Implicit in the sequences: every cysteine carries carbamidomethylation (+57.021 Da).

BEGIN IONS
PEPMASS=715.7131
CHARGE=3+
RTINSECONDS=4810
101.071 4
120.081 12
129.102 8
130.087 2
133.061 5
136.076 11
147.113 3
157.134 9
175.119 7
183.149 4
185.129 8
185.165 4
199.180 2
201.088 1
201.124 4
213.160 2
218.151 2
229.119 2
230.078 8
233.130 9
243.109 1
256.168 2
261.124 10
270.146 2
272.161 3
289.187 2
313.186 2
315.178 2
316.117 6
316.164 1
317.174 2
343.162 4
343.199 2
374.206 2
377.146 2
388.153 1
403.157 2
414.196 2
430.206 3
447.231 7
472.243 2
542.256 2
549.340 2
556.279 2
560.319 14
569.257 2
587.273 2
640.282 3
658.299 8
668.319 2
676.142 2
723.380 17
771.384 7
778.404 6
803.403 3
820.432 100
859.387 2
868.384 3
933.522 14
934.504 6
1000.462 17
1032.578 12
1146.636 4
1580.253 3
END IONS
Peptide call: TGIAEDAINDIVLPYINSAR
Match probability: 99%
Chemical formula: C94H153N25O32
Mass error: +2.9 ppm
Backbone bonds with an ion: 14 of 19
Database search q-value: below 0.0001
Neutral mass: 2144.117 Da
Ions assigned: 820.43 y7 | 723.38 y6 | 1000.46 b10 | 560.32 y5 | 933.52 y8 | 1032.58 y9 | 136.08 imm Y | 261.12 internal-PY | 157.13 internal-IA-CO | 233.13 internal-PY-CO | 658.30 b7 | 185.13 internal-IA | 230.08 internal-ND | 175.12 y1 | 447.23 y4 | 771.38 b8 | 316.12 internal-AED | 185.17 internal-IV-CO | 201.12 internal-DI-CO | 343.16 internal-IND | 640.28 b7-H2O | 272.16 b3 | 803.40 y7-NH3 | 430.21 y4-NH3 | 472.24 b5 | 587.27 b6 | 569.26 b6-H2O | 315.18 y3-H2O | 229.12 internal-DI | 374.21 internal-LPY | 213.16 internal-IV | 343.20 b4 | 201.09 internal-AE | 316.16 y3-NH3

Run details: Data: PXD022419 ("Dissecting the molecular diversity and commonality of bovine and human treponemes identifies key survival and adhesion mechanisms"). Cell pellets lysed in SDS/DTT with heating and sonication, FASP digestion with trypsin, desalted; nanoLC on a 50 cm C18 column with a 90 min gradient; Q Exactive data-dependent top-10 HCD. Recorded for this sample: material: cell pellet. The proteins had been digested by trypsin. Spectra from Q Exactive.